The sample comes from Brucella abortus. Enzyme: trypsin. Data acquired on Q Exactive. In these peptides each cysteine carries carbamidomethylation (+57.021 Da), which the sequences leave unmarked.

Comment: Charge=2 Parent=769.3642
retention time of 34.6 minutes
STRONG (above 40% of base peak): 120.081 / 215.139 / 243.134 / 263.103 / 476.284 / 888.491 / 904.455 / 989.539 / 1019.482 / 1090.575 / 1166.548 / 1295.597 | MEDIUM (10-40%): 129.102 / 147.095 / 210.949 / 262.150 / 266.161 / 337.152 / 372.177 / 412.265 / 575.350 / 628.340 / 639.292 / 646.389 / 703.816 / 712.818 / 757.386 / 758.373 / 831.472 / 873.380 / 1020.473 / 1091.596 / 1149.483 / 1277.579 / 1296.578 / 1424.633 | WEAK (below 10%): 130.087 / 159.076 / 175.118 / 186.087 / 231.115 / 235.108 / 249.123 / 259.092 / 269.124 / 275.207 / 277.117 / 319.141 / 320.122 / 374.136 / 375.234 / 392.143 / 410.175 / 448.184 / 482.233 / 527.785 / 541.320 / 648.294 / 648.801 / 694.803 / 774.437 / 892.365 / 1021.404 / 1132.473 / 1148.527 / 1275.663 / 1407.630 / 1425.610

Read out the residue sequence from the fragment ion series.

The 2+ precursor ion, m/z 769.3642, has neutral mass 1536.714 Da.

y-ion series, C-terminus onward, starting at 19.018 (water plus a proton):
y2 275.207: +256.189 = a gap consistent with K + K
y3 412.265: +137.058 = H
y5 628.340: +216.075 = possibly D + T, or E + S (order not shown)
y6 757.386: +129.046 = E
y7 904.455: +147.069 = F
y8 1019.482: +115.027 = D
y9 1166.548: +147.066 = F
y10 1295.597: +129.049 = E
y11 1424.633: +129.036 = E
From the final y ion to the whole peptide (MH+): 113.09 = L/I

Starting from a proton (1.007), the b series reads from the N-terminus:
b2 243.134: +242.127 = possibly E + L/I, or K + N (order not shown)
b3 372.177: +129.043 = E

From these steps alone: LEEFDFE[216.075 Da]H[256.189 Da]. Each L may be isoleucine.

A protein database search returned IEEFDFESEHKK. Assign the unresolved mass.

- SE: calculated 216.075, observed 216.075
- KK: calculated 256.190, observed 256.189
Calculated mass 1536.710 Da; observed 1536.714 Da.

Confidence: 0.99
Peak labels: 275.207: y2 +KK | 412.265: y3 +H | 628.340: y5 +SE | 757.386: y6 +E | 904.455: y7 +F | 1019.482: y8 +D | 1166.548: y9 +F | 1295.597: y10 +E | 648.294: y10(2+) | 1424.633: y11 +E | 712.818: y11(2+) | 243.134: b2 +IE | 372.177: b3 +E | 129.102: y1-H2O | 130.087: y1-NH3 | 1148.527: y9-H2O | 1277.579: y10-H2O | 639.292: y10-H2O(2+) | 1407.630: y11-NH3 | 703.816: y11-H2O(2+) | 892.365: b7-H2O | 215.139: a2 | 249.123: int EF-CO | 259.092: int EE | 266.161: int HK | 277.117: int EF | 374.136: int EFD-H2O | 392.143: int EFD | 410.175: int FDF | 482.233: int SEHK | 120.081: imm. F | 648.801: y10(2+) 13C
Probable co-eluting peptide: FDGQTTGGQAVTLSR/2 at m/z 769.38, with 175.118: y1 | 262.150: y2 | 263.103: b2 | 320.122: b3 | 375.234: y3 | 448.184: b4 | 476.284: y4 | 575.350: y5 | 646.389: y6 | 831.472: y8 | 888.491: y9 | 989.539: y10 | 1275.663: y13